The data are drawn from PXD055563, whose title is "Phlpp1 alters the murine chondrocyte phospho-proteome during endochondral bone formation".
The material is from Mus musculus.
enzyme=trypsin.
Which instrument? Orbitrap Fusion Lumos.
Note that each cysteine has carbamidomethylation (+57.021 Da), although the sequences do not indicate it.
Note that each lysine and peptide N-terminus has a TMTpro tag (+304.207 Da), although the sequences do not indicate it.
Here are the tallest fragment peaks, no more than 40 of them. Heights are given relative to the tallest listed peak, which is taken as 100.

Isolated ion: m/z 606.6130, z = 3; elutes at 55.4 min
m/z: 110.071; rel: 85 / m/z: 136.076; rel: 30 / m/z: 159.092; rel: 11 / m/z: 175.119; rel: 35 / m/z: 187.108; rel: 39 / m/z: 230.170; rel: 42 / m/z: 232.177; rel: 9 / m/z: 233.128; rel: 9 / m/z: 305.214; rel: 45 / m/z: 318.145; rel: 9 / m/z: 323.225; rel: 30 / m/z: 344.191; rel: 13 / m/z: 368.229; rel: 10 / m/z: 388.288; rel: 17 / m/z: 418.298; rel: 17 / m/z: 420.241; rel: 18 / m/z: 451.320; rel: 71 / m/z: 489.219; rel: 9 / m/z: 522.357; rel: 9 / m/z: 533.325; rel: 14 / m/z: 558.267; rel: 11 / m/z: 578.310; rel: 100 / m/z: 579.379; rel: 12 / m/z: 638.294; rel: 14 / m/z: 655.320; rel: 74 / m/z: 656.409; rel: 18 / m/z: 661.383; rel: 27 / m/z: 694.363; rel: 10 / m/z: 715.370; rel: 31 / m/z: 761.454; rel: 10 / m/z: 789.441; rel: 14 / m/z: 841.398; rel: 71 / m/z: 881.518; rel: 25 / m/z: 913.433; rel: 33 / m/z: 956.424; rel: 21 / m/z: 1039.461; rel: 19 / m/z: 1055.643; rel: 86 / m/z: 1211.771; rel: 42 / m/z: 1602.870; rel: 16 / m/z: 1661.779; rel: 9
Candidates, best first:
#1 SADHM[+15.9949]DWPYGYR | very high
Molecular formula: C75[13C]7H113N19[15N]2O24S | Monoisotopic mass: 1816.8164 Da | Intensity explained: 51%
Annotated peaks: 578.310 b3 | 110.071 imm(H) | 655.320 y5 | 841.398 y6 | 305.214 tag ion | 175.119 y1 | 913.433 b6-CH4SO | 715.370 b4 | 136.076 imm(Y) | 956.424 y7 | 1039.461 y8-CH4SO | 638.294 y5-NH3 | 558.267 y4 | 159.092 imm(W) | 489.219 b6^2+ | 318.145 int(PYG)